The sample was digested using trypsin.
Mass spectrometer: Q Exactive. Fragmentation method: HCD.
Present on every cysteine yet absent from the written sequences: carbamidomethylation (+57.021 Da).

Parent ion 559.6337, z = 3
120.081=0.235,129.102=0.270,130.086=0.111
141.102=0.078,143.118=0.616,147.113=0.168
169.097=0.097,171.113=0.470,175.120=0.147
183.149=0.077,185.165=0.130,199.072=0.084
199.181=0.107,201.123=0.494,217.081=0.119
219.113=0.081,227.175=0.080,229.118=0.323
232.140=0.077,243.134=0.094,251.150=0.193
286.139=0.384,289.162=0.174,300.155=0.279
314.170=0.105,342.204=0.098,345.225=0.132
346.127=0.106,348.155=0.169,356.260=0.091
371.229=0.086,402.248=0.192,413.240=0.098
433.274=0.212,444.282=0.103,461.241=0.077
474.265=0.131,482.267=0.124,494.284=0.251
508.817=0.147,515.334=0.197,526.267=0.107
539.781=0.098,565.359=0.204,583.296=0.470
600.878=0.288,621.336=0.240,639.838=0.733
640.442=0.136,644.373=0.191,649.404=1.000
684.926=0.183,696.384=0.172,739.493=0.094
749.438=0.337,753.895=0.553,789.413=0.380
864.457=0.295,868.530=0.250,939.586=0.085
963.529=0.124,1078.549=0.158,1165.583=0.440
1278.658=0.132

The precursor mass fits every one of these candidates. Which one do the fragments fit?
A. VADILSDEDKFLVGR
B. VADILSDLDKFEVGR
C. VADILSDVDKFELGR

C, VADILSDVDKFELGR. Matches (b and y ions) = 15 for A, 15 for B and 20 for C.

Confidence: confident, 99%
Identified fragments: 120.08: immonium F, 143.12: a2, 171.11: b2, 175.12: y1, 199.18: internal IL-CO, 201.12: internal LS, 227.18: internal IL, 229.12: internal DI, 232.14: y2, 243.13: internal EL, 286.14: b3, 300.16: internal ADI, 342.20: internal DIL, 345.23: y3, 413.24: internal ADIL, 474.27: y4, 482.27: y8 2+, 539.78: y9 2+, 583.30: y10 2+, 621.34: y5, 639.84: y11 2+, 696.38: y12 2+, 749.44: y6, 753.90: y13 2+, 789.41: y14 2+, 864.46: y7, 963.53: y8, 1078.55: y9, 1165.58: y10, 1278.66: y11